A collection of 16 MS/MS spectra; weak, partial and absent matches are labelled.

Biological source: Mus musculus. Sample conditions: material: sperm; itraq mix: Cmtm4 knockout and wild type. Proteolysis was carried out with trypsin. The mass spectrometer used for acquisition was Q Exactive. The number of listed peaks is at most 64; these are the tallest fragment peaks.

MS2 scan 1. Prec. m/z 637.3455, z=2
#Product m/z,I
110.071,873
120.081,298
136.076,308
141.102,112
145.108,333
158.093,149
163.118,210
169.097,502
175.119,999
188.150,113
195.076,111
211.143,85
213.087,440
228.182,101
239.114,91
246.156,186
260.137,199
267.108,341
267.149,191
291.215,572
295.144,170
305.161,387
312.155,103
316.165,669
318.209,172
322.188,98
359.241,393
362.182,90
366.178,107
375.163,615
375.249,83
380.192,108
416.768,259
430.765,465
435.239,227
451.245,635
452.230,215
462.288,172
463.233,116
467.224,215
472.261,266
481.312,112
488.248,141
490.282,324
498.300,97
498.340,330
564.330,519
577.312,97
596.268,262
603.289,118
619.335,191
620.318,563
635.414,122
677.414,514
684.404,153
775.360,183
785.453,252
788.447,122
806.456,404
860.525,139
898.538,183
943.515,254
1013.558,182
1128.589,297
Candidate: [+144.1021]-DDITGEPLIR selected as M+1, 0.90
Mods: an iTRAQ 4-plex tag on the N-terminus; Monoisotopic mass: 1271.6843 Da
Peak labels:
145.108	intact tag
158.093	y1-NH3
175.119	y1
260.137	b1
375.163	b2
481.312	y4-NH3
488.248	b3
498.340	y4
684.404	y6
775.360	b6
785.453	y7
898.538	y8
1013.558	y9

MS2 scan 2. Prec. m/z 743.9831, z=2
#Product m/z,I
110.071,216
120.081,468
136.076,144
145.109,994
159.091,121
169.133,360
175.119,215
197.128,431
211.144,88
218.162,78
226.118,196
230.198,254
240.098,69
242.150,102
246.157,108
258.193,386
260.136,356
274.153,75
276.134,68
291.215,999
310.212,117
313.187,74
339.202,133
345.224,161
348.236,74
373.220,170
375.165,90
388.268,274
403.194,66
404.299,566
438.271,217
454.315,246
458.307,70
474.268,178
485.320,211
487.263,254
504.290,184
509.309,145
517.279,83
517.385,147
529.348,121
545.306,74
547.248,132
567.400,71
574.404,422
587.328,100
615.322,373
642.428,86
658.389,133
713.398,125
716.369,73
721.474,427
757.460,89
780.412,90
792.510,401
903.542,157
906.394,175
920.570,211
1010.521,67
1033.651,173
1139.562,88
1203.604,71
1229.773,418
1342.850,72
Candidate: [+144.1021]-IPVIQAFGILK[+144.1021], 0.99
Mods: an iTRAQ 4-plex tag on the N-terminus and an iTRAQ 4-plex tag on K11; Monoisotopic mass: 1485.9527 Da
Peak labels:
120.081	Imm-F
145.109	intact tag
169.133	internal PV-CO
197.128	internal PV
230.198	a1
242.150	internal IQ
258.193	b1
276.134	internal AFG
291.215	y1
310.212	internal PVI
313.187	internal IQA
404.299	y2
438.271	internal PVIQ
454.315	b3
509.309	internal PVIQA
517.385	y3
567.400	b4
574.404	y4
721.474	y5
792.510	y6
903.542	y7-NH3
920.570	y7
1033.651	y8
1229.773	y10

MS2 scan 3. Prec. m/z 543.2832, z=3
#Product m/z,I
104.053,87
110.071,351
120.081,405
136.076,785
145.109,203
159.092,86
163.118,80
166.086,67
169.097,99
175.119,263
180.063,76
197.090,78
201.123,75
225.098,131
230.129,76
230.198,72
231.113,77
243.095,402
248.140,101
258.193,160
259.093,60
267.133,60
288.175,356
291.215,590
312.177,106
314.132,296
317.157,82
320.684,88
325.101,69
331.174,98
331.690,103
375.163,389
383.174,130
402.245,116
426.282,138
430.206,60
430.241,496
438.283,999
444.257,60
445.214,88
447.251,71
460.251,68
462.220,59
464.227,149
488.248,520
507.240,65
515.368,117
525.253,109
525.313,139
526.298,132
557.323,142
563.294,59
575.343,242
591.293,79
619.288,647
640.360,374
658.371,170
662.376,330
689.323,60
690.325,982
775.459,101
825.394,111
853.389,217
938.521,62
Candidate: [+144.1021]-S[+27.9949]DIMAYLSHFK[+144.1021], 0.90
Mods: an iTRAQ 4-plex tag on the N-terminus, formylation on S1 and an iTRAQ 4-plex tag on K11; Monoisotopic mass: 1626.8319 Da
Peak labels:
104.053	Imm-M
110.071	Imm-H
120.081	Imm-F
136.076	Imm-Y
145.109	intact tag
201.123	internal LS
225.098	internal SH
288.175	y3(2+)
291.215	y1
331.690	y4(2+)
375.163	b2
438.283	y2
460.251	a3
488.248	b3
575.343	y3
591.293	a4
619.288	b4
662.376	y4
690.325	b5
775.459	y5
825.394	a6
853.389	b6
938.521	y6

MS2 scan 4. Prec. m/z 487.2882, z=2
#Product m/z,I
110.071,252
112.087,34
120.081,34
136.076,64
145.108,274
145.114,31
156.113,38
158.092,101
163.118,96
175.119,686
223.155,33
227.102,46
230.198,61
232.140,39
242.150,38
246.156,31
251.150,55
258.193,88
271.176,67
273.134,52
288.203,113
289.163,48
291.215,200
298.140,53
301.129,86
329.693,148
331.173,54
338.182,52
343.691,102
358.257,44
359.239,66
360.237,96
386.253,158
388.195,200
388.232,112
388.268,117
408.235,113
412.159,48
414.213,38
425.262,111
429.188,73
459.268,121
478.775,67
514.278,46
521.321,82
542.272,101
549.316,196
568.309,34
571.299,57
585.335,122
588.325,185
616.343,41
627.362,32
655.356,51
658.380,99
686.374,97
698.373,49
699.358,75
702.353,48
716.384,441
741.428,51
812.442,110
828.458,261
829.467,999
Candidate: [+144.1021]-SGVPEALR selected as M+1, 0.90
Mods: an iTRAQ 4-plex tag on the N-terminus; Monoisotopic mass: 971.5522 Da
Peak labels:
112.087	Imm-R-NH3
145.108	intact tag
158.092	y1-NH3
175.119	y1
232.140	b1
271.176	y2-NH3
288.203	y2
289.163	b2
298.140	internal PEA
359.239	y3
360.237	a3
388.232	b3
568.309	y5-NH3
585.335	y5
741.428	y7

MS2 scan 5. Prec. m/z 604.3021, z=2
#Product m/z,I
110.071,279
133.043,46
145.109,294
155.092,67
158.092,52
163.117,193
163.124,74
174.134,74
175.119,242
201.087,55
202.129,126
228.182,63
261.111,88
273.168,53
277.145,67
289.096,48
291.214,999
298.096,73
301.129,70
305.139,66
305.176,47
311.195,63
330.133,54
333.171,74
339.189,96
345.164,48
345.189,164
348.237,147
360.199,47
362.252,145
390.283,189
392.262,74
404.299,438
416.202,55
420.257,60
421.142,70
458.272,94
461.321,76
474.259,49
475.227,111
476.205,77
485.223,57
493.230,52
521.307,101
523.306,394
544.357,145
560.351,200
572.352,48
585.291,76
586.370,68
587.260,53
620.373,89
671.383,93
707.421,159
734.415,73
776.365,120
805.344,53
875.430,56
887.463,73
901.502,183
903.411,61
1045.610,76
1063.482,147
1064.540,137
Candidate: [+144.1021]-GMVGSGTNNAR, 0.75
Peak labels:
145.109	intact tag
158.092	y1-NH3
174.134	a1
175.119	y1
202.129	b1
305.176	a2
333.171	b2
360.199	y3
776.365	y8
875.430	y9

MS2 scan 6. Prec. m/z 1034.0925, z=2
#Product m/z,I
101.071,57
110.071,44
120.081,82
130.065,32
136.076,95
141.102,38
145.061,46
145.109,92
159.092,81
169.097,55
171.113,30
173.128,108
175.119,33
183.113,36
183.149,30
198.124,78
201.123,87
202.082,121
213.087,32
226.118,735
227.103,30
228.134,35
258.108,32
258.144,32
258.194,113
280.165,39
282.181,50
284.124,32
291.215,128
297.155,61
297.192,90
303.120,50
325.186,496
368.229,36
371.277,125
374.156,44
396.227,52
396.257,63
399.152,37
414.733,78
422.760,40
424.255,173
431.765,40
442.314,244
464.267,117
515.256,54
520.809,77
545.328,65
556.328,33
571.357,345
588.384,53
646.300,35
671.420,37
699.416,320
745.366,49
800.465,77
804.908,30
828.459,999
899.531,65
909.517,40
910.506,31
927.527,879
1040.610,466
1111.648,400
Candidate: [+144.1021]-LLAEQEVLAPQVVLSLGGS, 0.99
Mods: an iTRAQ 4-plex tag on the N-terminus; Monoisotopic mass: 2066.1745 Da
Peak labels:
101.071	Imm-Q
141.102	internal AP-CO
145.061	y2-H2O
145.109	intact tag
169.097	internal AP
171.113	internal LG
173.128	internal LS-CO
183.113	internal LS-H2O
198.124	internal PQ-CO
201.123	internal LS
202.082	y3-H2O
226.118	internal PQ
228.134	internal QV
258.108	internal EQ
258.144	internal SLG
258.194	b1
282.181	internal LAP
297.155	internal APQ
325.186	internal PQV
371.277	b2
396.227	internal APQV
424.255	internal PQVV
442.314	b3
571.357	b4
671.420	a5
699.416	b5
800.465	a6
828.459	b6
899.531	a7
909.517	b7-H2O
910.506	b7-NH3
927.527	b7
1040.610	b8
1111.648	b9

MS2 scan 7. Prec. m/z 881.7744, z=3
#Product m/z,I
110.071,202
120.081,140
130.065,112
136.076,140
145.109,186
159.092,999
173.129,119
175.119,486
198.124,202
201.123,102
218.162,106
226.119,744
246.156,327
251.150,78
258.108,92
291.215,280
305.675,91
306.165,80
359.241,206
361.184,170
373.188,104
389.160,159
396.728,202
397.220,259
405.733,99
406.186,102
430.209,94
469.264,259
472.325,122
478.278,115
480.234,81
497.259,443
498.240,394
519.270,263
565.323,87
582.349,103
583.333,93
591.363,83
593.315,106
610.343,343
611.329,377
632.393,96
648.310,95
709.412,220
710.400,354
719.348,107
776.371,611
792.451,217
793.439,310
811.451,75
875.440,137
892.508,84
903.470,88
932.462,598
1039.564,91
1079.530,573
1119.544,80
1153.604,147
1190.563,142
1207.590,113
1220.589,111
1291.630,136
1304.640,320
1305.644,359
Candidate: [+144.1021]-TN[+0.9840]HLVTVEGGWPQFGVGAEIC[+57.0215]AR, 0.95
Mods: an iTRAQ 4-plex tag on the N-terminus, deamidation on N2 and carbamidomethylation on C21; Monoisotopic mass: 2642.3033 Da
Peak labels:
110.071	Imm-H
120.081	Imm-F
145.109	intact tag
159.092	Imm-W
173.129	internal VT-CO
175.119	y1
198.124	internal PQ-CO
201.123	internal VT
218.162	a1
226.119	internal PQ
246.156	b1
251.150	internal HL
258.108	internal GAE
306.165	b4(2+)
361.184	b2
373.188	internal PQF
389.160	y3-NH3
397.220	b6-H2O(2+)
406.186	y3
430.209	internal PQFG
480.234	b3-H2O
498.240	b3
519.270	y4
583.333	a4
593.315	b4-H2O
611.329	b4
648.310	y5
710.400	b5
719.348	y6
776.371	y7
793.439	b6-H2O
811.451	b6
875.440	y8
892.508	b7-H2O
932.462	y9
1039.564	b8
1079.530	y10
1153.604	b10
1190.563	y11-NH3
1207.590	y11
1304.640	y12
1305.644	y12 13C

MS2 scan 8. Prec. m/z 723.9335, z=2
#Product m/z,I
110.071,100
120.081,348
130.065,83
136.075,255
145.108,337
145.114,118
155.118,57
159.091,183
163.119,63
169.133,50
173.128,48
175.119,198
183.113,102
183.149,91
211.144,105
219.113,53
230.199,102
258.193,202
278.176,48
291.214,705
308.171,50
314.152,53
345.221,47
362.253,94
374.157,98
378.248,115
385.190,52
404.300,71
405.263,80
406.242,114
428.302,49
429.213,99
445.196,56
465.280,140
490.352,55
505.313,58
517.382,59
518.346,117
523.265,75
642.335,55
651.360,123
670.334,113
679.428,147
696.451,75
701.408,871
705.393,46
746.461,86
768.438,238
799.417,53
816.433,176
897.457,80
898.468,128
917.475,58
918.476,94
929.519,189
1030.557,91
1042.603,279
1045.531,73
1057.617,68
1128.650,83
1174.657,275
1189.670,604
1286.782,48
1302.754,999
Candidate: [+144.1021]-LFLIDFGLAK[+144.1021], carrying a sodium ion in place of a proton (+21.982 Da) at an undetermined site, 0.90
Peak labels:
120.081	Imm-F
145.108	intact tag
230.199	a1
258.193	b1
291.214	y1
345.221	y2-NH3
362.253	y2
405.263	b2
490.352	a3
518.346	b3
679.428	y5
768.438	b5
799.417	y6-NH3
816.433	y6
929.519	y7
1042.603	y8
1189.670	y9

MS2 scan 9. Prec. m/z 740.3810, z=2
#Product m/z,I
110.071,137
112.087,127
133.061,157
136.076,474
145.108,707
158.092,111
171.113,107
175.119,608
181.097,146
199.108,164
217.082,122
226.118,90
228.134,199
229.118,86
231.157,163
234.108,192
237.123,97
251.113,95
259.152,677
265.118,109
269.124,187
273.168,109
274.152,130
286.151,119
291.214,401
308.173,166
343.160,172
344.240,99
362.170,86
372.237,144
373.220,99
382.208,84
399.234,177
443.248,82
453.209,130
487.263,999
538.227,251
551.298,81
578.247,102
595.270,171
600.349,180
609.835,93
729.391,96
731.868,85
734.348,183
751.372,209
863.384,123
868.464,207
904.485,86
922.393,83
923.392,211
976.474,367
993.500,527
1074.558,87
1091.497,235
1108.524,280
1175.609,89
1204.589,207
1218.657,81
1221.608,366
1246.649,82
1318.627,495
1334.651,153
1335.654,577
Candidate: [+144.1021]-NLDIERPTYTN, 0.99
Mods: an iTRAQ 4-plex tag on the N-terminus; Monoisotopic mass: 1478.7487 Da
Peak labels:
112.087	Imm-R-NH3
133.061	y1
136.076	Imm-Y
145.108	intact tag
171.113	internal PT-CO
181.097	internal PT-H2O
199.108	internal PT
217.082	y2-NH3
229.118	internal LD
231.157	a1
234.108	y2
237.123	internal TY-CO
259.152	b1
265.118	internal TY
286.151	internal ER
344.240	a2
362.170	internal PTY
372.237	b2
399.234	internal IER
443.248	b6(2+)
487.263	b3
578.247	y5-NH3
595.270	y5
600.349	b4
729.391	b5
731.868	precursor-NH3(2+)
734.348	y6-NH3
751.372	y6
863.384	y7-NH3
868.464	b6-NH3
976.474	y8-NH3
993.500	y8
1091.497	y9-NH3
1108.524	y9
1204.589	y10-NH3
1218.657	a9
1221.608	y10
1246.649	b9

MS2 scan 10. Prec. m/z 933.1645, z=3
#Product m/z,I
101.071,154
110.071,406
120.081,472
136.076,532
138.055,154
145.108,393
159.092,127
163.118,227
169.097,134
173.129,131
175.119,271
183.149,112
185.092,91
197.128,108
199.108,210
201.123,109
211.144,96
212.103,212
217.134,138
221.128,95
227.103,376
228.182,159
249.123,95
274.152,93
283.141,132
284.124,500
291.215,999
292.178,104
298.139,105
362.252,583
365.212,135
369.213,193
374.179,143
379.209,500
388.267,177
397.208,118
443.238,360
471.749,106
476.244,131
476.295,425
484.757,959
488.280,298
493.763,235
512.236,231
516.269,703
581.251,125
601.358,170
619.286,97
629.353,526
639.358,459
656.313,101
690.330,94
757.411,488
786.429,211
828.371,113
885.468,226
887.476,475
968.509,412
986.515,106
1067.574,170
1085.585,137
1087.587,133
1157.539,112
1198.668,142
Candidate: [+144.1021]-FSHLQQTVLPEGLDSITFYNAK[+144.1021] selected as M+1, 0.99
Mods: an iTRAQ 4-plex tag on the N-terminus and an iTRAQ 4-plex tag on K22; Monoisotopic mass: 2795.4738 Da
Peak labels:
101.071	Imm-Q
110.071	Imm-H
120.081	Imm-F
136.076	Imm-Y
145.108	intact tag
173.129	internal TV-CO
183.149	internal LP-CO
199.108	internal PE-CO
201.123	internal TV
211.144	internal LP
221.128	internal TF-CO
227.103	internal PE
249.123	internal TF
284.124	internal PEG
291.215	y1
292.178	b1
362.252	y2
379.209	b2
397.208	internal LPEG
443.238	b6(2+)
476.295	y3
484.757	b7-H2O(2+)
493.763	b7(2+)
512.236	internal PEGLD
516.269	b3
601.358	a4
629.353	b4
639.358	y4
757.411	b5
786.429	y5
885.468	b6
887.476	y6
968.509	b7-H2O
986.515	b7
1067.574	b8-H2O
1085.585	b8
1087.587	y8
1198.668	b9

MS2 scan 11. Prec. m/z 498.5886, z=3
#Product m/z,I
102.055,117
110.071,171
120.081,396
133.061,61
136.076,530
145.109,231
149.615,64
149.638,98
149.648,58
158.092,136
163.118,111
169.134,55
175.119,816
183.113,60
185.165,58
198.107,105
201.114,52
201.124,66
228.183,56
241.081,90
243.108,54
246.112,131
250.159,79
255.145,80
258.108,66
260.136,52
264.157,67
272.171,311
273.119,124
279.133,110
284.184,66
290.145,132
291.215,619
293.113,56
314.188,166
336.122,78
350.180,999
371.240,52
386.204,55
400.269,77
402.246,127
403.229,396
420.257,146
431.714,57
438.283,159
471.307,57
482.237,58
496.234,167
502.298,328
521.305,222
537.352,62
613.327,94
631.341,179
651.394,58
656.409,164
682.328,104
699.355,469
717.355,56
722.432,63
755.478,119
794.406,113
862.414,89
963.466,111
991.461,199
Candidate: [+144.1021]-RPEGDYEVLDR selected as M+1, 0.99
Mods: an iTRAQ 4-plex tag on the N-terminus; Monoisotopic mass: 1491.7440 Da
Peak labels:
102.055	Imm-E
136.076	Imm-Y
145.109	intact tag
158.092	y1-NH3
175.119	y1
264.157	b3(2+)
273.119	y2-NH3
290.145	y2
293.113	internal YE
336.122	internal GDY
350.180	b5(2+)
386.204	y3-NH3
403.229	y3
431.714	b6(2+)
496.234	b7(2+)
502.298	y4
613.327	y5-H2O
631.341	y5
682.328	b5-NH3
699.355	b5
794.406	y6
862.414	b6
963.466	a7
991.461	b7

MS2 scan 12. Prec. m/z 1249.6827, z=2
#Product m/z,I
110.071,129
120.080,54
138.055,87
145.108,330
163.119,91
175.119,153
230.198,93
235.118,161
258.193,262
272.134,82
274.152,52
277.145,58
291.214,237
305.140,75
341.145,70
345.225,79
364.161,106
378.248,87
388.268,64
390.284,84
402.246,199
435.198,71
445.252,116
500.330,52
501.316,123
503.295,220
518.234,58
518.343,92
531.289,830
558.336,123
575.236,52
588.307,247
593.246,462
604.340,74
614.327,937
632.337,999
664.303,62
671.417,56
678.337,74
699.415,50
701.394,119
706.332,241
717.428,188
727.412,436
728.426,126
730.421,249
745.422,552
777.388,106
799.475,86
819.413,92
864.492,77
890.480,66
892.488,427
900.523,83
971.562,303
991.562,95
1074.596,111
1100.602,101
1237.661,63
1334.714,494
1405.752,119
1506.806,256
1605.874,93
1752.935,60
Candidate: [+144.1021]-ISGETIFVTAPHEATAGIIGVNR selected as M+1, 0.99
Mods: an iTRAQ 4-plex tag on the N-terminus; Monoisotopic mass: 2496.3458 Da
Peak labels:
110.071	Imm-H
120.080	Imm-F
145.108	intact tag
175.119	y1
230.198	a1
235.118	internal PH
258.193	b1
272.134	y2-NH3
345.225	b2
364.161	internal PHE
402.246	b3
435.198	internal APHE
445.252	y4
503.295	a4
531.289	b4
558.336	y5
604.340	a5
614.327	b5-H2O
632.337	b5
671.417	y6
717.428	a6
727.412	b6-H2O
745.422	b6
799.475	y8
864.492	a7
892.488	b7
900.523	y9
971.562	y10
991.562	b8
1074.596	b9-H2O
1100.602	y11
1237.661	y12
1334.714	y13
1405.752	y14
1506.806	y15
1605.874	y16
1752.935	y17

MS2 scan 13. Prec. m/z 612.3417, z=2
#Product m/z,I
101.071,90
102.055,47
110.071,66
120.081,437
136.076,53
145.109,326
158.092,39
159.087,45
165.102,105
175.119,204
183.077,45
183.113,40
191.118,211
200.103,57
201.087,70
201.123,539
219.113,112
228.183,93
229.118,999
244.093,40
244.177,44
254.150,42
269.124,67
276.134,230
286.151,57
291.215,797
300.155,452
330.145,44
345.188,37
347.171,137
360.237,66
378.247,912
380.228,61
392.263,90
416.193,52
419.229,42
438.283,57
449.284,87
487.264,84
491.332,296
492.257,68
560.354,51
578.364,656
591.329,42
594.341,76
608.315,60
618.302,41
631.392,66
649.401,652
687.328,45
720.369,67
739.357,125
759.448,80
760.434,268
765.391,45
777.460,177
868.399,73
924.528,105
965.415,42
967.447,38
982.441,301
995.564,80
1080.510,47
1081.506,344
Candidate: VEAFQASLSK[+144.1021], 0.99
Mods: an iTRAQ 4-plex tag on K10; Monoisotopic mass: 1222.6679 Da
Peak labels:
101.071	Imm-Q
102.055	Imm-E
120.081	Imm-F
145.109	intact tag
183.077	internal EA-H2O
191.118	internal AF-CO
200.103	internal QA
201.087	internal EA
201.123	a2
219.113	internal AF
229.118	b2
276.134	internal FQ
291.215	y1
300.155	b3
347.171	internal AFQ
360.237	y2-H2O
378.247	y2
380.228	y6-H2O(2+)
491.332	y3
560.354	y4-H2O
578.364	y4
631.392	y5-H2O
649.401	y5
759.448	y6-H2O
760.434	y6-NH3
777.460	y6
924.528	y7
995.564	y8

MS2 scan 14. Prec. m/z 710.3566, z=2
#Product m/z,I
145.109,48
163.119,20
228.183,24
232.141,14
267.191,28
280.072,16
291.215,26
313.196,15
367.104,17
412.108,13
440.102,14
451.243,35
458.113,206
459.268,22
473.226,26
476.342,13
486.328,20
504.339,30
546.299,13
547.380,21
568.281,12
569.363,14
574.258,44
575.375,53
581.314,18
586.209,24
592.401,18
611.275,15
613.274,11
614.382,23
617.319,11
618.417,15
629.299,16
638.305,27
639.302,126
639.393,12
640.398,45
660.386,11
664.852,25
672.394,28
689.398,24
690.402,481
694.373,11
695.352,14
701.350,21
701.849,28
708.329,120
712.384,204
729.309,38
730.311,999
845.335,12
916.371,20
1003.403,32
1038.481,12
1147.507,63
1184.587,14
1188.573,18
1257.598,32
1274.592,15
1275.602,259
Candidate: [+144.1021]-SK[+144.1021]ADPC[+57.0215]C[+57.0215]K[+144.1021], carrying a sodium ion in place of a proton (+21.982 Da) at an undetermined site, 0.90
Peak labels:
145.109	intact tag
232.141	b1
291.215	y1
451.243	y2
476.342	a2
486.328	b2-H2O
504.339	b2
547.380	a3
575.375	b3
611.275	y3
694.373	b4-H2O
695.352	b4-NH3
701.350	precursor-H2O(2+)
701.849	precursor-NH3(2+)
708.329	y4
712.384	b4
845.335	y5
916.371	y6
1188.573	y7

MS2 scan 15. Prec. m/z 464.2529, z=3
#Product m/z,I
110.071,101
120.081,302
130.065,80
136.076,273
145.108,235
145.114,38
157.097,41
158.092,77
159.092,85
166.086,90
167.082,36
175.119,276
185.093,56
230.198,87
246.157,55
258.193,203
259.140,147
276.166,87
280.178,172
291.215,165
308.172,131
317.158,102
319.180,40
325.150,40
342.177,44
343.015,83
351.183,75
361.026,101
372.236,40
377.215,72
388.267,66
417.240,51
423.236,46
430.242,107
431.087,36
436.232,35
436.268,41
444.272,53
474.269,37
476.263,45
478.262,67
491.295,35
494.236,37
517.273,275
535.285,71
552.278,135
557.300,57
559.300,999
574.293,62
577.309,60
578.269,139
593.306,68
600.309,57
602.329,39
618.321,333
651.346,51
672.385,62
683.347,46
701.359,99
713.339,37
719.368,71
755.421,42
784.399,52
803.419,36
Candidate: unassigned

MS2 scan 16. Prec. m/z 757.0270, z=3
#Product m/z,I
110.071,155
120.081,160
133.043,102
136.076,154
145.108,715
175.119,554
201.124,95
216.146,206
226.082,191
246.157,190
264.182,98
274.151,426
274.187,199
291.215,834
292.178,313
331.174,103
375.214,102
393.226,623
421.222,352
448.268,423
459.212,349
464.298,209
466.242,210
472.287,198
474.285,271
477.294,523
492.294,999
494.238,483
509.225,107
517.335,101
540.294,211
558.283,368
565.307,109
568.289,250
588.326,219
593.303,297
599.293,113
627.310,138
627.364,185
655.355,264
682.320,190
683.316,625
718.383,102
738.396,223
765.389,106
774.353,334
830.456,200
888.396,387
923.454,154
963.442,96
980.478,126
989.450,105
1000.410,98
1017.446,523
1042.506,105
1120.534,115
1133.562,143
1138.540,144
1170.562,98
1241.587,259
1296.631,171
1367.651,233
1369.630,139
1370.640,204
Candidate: [+144.1021]-GPC[+57.0215]VSENEIGTGGTC[+57.0215]QWK[+144.1021] selected as M+1, 0.99
Mods: an iTRAQ 4-plex tag on the N-terminus, carbamidomethylation on C3, carbamidomethylation on C15 and an iTRAQ 4-plex tag on K18; Monoisotopic mass: 2267.0554 Da
Peak labels:
133.043	Imm-C(cam)
145.108	intact tag
274.187	y1-NH3
291.215	y1
459.212	b3
477.294	y2
558.283	b4
588.326	y3-NH3
627.310	b5-H2O
682.320	y11-NH3(2+)
765.389	y4
774.353	b6
888.396	b7
923.454	y6
963.442	y7-NH3
980.478	y7
989.450	a8
1000.410	b8-NH3
1017.446	b8
1120.534	y9-H2O
1138.540	y9